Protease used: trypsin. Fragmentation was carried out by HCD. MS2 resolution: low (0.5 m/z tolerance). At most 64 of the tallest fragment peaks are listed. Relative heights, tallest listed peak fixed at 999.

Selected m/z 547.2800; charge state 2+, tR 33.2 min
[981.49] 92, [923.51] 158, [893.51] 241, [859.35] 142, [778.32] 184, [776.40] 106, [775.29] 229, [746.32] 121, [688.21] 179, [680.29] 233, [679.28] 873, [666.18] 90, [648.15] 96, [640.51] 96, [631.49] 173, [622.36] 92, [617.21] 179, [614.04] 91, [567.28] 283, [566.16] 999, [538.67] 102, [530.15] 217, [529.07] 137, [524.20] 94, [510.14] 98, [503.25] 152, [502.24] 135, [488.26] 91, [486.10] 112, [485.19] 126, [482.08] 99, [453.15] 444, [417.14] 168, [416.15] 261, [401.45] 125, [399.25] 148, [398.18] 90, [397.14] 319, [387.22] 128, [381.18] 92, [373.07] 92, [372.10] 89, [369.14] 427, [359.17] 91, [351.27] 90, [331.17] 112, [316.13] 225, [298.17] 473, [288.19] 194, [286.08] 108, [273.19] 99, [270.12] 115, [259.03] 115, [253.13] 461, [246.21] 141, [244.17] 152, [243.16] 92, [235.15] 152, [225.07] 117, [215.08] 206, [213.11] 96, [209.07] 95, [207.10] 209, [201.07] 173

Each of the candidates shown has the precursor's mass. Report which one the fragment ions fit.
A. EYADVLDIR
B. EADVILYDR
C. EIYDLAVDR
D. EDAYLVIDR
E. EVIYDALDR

Select B (EADVILYDR). How many b and y ions match? 3 for A, 7 for B, 2 for C, 3 for D and 0 for E.

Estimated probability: 0.99
Peak labels: b2+ (201.07), a3+ (288.19), b3-H2O+ (298.17), b3+ (316.13), b4-H2O+ (397.14), b4-H2O+ iso1 (398.18), y3+ (453.15), b5-H2O+ (510.14), y4+ (566.16), y4+ iso1 (567.28), y5+ (679.28), y5+ iso1 (680.29), y6+ (778.32), y7+ (893.51)